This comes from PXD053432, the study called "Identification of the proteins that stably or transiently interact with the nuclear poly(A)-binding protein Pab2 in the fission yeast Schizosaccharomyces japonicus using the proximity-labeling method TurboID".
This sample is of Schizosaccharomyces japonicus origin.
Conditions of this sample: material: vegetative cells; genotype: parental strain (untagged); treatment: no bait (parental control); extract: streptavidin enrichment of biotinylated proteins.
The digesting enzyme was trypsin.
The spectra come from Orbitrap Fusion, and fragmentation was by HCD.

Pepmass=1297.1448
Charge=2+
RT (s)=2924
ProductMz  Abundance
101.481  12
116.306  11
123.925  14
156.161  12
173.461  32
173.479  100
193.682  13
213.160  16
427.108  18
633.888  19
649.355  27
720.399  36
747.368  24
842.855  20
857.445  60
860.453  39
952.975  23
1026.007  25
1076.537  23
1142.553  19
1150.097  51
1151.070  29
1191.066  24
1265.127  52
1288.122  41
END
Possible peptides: {"VINDTFGIEEGLM[+15.9949]TTVHATTATQK": "90%"}
Precursor mass error: +0.4 ppm; Explained intensity: 46%; Bond coverage: 8 of 23; Measured neutral mass: 2592.275 Da
Fragment ions: y8 (857.445), precursor-H2O²⁺ (1288.122), b8 (860.453), y7 (720.399), b22-H2O²⁺ (1151.070), y6 (649.355), y19²⁺ (1026.007), b7 (747.368), y22²⁺ (1191.066), y20²⁺ (1076.537), b2 (213.160)